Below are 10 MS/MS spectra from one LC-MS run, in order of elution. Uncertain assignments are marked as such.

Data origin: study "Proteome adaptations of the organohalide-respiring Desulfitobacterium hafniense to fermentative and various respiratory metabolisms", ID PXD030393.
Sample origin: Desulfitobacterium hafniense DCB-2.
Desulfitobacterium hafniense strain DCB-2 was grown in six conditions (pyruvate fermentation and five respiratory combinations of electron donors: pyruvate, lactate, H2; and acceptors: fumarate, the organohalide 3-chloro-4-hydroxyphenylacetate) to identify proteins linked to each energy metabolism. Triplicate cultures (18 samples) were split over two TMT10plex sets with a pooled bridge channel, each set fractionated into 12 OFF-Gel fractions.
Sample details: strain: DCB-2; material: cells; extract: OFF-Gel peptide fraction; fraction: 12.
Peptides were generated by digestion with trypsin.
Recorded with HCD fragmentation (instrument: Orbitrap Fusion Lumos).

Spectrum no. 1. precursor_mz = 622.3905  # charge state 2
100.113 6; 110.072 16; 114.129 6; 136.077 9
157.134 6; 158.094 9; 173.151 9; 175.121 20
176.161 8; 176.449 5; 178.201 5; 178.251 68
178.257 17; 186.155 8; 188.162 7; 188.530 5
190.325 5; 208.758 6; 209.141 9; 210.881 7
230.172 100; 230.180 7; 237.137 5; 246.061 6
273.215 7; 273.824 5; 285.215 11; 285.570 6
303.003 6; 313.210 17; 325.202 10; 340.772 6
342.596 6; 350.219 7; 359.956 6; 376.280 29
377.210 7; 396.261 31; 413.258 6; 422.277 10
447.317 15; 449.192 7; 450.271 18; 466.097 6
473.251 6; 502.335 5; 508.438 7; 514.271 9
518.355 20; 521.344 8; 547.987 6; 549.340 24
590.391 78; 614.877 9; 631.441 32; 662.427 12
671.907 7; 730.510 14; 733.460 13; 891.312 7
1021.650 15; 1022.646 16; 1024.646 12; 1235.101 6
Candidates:
1. (tmt)-M(ox)HVIAAK(tmt), probability 99%
Peak assignments: y1 +K(tmt) at 376.280, y2 +A at 447.317, y3 +A at 518.355, y4 +I at 631.441, y5 +V at 730.510, b1 +(tmt)-M(ox) at 377.210, b2 +H at 514.271, b2-CH4SO at 450.271, b3-CH4SO at 549.340, b4-CH4SO at 662.427, b5-CH4SO at 733.460, precursor-CH4SO²⁺ at 590.391, imm. H at 110.072, whole tag at 230.172

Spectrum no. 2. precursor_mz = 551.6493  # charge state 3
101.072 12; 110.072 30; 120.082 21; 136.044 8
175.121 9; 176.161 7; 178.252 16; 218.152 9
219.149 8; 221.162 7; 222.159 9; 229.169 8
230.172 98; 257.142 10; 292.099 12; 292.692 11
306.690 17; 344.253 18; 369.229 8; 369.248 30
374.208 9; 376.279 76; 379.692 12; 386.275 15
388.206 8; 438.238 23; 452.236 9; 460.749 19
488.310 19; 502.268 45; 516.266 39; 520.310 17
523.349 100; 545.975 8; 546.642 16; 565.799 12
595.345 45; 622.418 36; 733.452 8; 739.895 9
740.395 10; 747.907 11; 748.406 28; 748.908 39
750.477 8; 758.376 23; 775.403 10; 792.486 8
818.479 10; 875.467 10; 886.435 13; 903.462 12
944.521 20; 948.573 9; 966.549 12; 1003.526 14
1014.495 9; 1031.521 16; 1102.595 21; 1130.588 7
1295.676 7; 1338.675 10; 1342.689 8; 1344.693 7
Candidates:
1. (tmt)-RPEM(diox)QQVFK(tmt), probability 90%
Peak assignments: y1 +K(tmt) at 376.279, y2 +F at 523.349, y3 +V at 622.418, y4 +Q at 750.477, b1 +(tmt)-R at 386.275, b3²⁺ +PE at 306.690, b4 +M(diox) at 775.403, b4²⁺ at 388.206, b5 +Q at 903.462, b5²⁺ at 452.236, b6 +Q at 1031.521, b6²⁺ at 516.266, b7 +V at 1130.588, b7²⁺ at 565.799, y4-NH3 at 733.452, b3-NH3 at 595.345, b4-NH3 at 758.376, b4-NH3²⁺ at 379.692, b5-NH3 at 886.435, b6-NH3 at 1014.495, a5 at 875.467, a6 at 1003.526, a7 at 1102.595, precursor-NH3³⁺ at 545.975, int. M(diox)Q at 292.099, imm. Q at 101.072, imm. F at 120.082, whole tag at 230.172

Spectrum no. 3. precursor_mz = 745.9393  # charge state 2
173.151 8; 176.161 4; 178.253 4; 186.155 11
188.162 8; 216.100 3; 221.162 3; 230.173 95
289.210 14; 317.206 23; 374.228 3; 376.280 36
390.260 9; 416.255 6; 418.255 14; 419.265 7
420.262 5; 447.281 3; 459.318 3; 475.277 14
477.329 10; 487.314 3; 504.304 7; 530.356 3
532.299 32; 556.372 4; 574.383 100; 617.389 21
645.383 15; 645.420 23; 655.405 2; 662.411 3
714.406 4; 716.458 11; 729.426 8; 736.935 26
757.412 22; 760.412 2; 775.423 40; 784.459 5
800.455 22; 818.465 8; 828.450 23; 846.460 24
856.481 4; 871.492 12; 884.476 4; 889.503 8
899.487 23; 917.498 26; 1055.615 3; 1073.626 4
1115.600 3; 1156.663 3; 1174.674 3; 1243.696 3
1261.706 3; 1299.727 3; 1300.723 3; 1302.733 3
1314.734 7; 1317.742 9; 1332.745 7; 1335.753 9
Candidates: no confident match

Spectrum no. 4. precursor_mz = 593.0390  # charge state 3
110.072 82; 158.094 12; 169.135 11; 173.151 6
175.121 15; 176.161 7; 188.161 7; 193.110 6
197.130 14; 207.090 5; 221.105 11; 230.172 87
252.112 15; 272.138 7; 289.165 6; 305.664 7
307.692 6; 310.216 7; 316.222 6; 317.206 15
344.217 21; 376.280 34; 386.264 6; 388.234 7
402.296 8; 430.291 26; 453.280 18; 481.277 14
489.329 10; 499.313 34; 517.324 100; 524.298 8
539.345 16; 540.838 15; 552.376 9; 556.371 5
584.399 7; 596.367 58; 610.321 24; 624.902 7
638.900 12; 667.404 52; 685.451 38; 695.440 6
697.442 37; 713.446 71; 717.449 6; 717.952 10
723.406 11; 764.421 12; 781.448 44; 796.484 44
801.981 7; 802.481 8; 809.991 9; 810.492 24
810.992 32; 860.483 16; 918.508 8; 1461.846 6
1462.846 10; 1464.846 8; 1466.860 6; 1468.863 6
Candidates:
1. (tmt)-NHEIK(tmt)PVIVGGR, probability 99%
Peak assignments: y1 +R at 175.121, y3 +GG at 289.165, y4 +V at 388.234, y7 +PVI at 697.442, y9²⁺ +IK(tmt) at 584.399, y11²⁺ +HE at 717.449, b1 +(tmt)-N at 344.217, b2 +H at 481.277, b3 +E at 610.321, b3²⁺ at 305.664, b4 +I at 723.406, b5²⁺ +K(tmt) at 540.838, b7²⁺ +PV at 638.900, b8²⁺ +I at 695.440, y1-NH3 at 158.094, y3-NH3 at 272.138, a1 at 316.222, a2 at 453.280, int. PVI at 310.216, imm. H at 110.072, whole tag at 230.172, y11²⁺ iso1 at 717.952

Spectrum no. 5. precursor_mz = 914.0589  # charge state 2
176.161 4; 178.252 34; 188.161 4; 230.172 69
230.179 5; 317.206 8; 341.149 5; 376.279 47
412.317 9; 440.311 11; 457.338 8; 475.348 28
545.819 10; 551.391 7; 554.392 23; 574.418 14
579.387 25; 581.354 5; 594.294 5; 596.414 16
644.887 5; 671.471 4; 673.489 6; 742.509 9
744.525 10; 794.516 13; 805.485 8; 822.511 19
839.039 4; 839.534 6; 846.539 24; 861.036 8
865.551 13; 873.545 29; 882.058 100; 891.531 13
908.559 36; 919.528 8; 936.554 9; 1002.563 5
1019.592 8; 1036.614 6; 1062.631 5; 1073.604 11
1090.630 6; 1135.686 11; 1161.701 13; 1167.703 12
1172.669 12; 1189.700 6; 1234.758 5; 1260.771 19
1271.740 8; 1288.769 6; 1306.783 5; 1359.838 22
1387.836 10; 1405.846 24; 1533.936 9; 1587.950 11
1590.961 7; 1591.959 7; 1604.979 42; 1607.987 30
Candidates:
1. (tmt)-PLRPENM(ox)AVVVK(tmt), probability 99%
Peak assignments: y1 +K(tmt) at 376.279, y2 +V at 475.348, y3 +V at 574.418, y4 +V at 673.489, y5 +A at 744.525, b2 +(tmt)-PL at 440.311, b3 +R at 596.414, b5 +PE at 822.511, b6 +N at 936.554, y2-H2O at 457.338, y9-CH4SO at 1167.703, b3-NH3 at 579.387, b5-NH3 at 805.485, b6-NH3 at 919.528, b7-CH4SO at 1019.592, b8-CH4SO at 1090.630, b9-CH4SO at 1189.700, b10-CH4SO at 1288.769, b11-CH4SO at 1387.836, a2 at 412.317, a5 at 794.516, a6 at 908.559, precursor-CH4SO²⁺ at 882.058, int. PEN at 341.149, whole tag at 230.172

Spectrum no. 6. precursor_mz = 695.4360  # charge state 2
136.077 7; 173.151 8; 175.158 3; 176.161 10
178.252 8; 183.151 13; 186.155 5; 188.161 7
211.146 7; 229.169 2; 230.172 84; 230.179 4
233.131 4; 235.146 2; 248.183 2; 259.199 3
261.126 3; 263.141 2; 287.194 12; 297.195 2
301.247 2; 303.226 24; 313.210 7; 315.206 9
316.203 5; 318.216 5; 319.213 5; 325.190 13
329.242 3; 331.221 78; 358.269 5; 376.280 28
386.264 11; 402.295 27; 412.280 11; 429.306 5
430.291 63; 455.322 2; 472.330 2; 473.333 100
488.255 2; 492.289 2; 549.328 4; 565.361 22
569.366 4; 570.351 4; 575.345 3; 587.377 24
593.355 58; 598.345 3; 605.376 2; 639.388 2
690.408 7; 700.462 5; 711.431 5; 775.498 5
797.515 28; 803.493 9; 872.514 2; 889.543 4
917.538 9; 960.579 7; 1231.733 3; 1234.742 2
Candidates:
1. (tmt)-TVYPINPK(tmt), probability 99%
Peak assignments: y1 +K(tmt) at 376.280, y2 +P at 473.333, y3 +N at 587.377, y4 +I at 700.462, y5 +P at 797.515, y6 +Y at 960.579, b1 +(tmt)-T at 331.221, b2 +V at 430.291, b3 +Y at 593.355, b4 +P at 690.408, b5 +I at 803.493, b6 +N at 917.538, y1-H2O at 358.269, y2-H2O at 455.322, y3-H2O at 569.366, y3-NH3 at 570.351, b2-H2O at 412.280, b3-H2O at 575.345, a1 at 303.226, a2 at 402.295, a3 at 565.361, a5 at 775.498, a6 at 889.543, int. PI-CO at 183.151, int. PI at 211.146, int. YP-CO at 233.131, int. VY-CO at 235.146, int. YP at 261.126, int. VY at 263.141, int. PIN at 325.190, int. YPIN at 488.255, imm. Y at 136.077, whole tag at 230.172

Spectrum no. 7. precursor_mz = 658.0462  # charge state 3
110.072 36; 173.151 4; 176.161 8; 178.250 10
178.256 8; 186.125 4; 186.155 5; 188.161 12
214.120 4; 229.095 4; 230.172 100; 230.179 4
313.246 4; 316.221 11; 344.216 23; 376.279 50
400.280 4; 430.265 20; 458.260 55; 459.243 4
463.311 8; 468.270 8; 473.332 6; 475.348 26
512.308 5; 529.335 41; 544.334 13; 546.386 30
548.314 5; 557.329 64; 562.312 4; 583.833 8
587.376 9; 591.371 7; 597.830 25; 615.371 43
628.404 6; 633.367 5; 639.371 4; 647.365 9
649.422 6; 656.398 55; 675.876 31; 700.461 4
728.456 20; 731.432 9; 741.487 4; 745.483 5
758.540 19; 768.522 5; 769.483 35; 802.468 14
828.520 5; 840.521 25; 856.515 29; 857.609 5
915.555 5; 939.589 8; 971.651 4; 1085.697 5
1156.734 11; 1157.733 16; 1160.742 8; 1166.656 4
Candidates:
1. (tmt)-GISGAIQHLAGM(ox)GSAK(tmt), probability 65%
Peak assignments: y1 +K(tmt) at 376.279, y4 +GSA at 591.371, b2 +(tmt)-GI at 400.280, b4 +SG at 544.334, b5 +A at 615.371, b6 +I at 728.456, b7 +Q at 856.515, y6-CH4SO at 731.432, y7-CH4SO at 802.468, y8-CH4SO at 915.555, a5 at 587.376, a6 at 700.461, a7 at 828.520, imm. H at 110.072, whole tag at 230.172

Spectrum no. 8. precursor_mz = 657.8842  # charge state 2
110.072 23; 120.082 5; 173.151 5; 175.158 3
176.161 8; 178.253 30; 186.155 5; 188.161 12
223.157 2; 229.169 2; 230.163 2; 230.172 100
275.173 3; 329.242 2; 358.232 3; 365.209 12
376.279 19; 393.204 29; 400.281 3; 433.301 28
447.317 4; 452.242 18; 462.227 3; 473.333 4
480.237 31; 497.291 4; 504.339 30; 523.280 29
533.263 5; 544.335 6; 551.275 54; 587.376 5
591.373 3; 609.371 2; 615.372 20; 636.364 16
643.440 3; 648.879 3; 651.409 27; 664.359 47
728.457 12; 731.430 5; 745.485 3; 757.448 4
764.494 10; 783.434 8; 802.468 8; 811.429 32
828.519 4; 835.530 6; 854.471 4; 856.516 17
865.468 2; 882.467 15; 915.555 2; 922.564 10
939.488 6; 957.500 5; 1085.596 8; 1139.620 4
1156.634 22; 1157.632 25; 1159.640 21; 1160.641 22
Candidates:
1. (tmt)-M(diox)SALFAGK(tmt), probability 90%
Peak assignments: y1 +K(tmt) at 376.279, y2 +G at 433.301, y3 +A at 504.339, y4 +F at 651.409, y5 +L at 764.494, y6 +A at 835.530, y7 +S at 922.564, b1 +(tmt)-M(diox) at 393.204, b2 +S at 480.237, b3 +A at 551.275, b4 +L at 664.359, b5 +F at 811.429, b6 +A at 882.467, b7 +G at 939.488, b2-H2O at 462.227, b3-H2O at 533.263, a1 at 365.209, a2 at 452.242, a3 at 523.280, a4 at 636.364, a5 at 783.434, a6 at 854.471, precursor-H2O²⁺ at 648.879, imm. F at 120.082, whole tag at 230.172

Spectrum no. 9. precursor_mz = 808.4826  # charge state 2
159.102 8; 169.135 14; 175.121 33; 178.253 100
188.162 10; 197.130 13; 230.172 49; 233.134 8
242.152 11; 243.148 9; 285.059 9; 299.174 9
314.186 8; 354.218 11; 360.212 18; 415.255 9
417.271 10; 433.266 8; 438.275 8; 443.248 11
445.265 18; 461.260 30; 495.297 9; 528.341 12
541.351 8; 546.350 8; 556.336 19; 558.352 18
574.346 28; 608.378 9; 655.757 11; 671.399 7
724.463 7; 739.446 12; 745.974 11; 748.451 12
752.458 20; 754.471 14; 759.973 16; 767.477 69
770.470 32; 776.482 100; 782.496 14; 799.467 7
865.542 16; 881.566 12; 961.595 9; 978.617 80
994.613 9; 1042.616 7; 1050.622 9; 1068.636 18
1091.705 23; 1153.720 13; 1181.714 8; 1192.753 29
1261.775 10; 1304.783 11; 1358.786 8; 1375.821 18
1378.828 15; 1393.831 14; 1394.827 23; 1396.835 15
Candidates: no confident match

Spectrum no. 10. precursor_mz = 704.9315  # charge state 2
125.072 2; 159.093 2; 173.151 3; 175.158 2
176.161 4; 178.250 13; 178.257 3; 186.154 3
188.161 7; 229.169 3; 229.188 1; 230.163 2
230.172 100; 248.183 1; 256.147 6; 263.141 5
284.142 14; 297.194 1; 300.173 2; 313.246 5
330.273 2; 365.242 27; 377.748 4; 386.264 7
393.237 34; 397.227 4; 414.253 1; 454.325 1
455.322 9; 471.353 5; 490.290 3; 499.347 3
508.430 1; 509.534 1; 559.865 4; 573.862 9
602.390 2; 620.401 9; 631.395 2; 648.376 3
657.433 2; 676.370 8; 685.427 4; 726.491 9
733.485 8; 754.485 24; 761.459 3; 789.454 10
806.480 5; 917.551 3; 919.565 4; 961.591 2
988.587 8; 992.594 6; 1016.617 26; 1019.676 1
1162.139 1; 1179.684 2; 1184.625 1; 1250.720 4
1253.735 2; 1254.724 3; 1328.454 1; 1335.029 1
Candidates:
1. (tmt)-YPWLK(tmt)PF, probability 95%
Peak assignments: y2 +PF at 263.141, y3 +K(tmt) at 620.401, y4 +L at 733.485, y5 +W at 919.565, y6 +P at 1016.617, b1 +(tmt)-Y at 393.237, b2 +P at 490.290, b3 +W at 676.370, b4 +L at 789.454, b5²⁺ +K(tmt) at 573.862, y3-H2O at 602.390, a1 at 365.242, a3 at 648.376, a4 at 761.459, int. PWL at 397.227, int. WLK(tmt) at 657.433, int. PWLK(tmt) at 754.485, imm. W at 159.093, whole tag at 230.172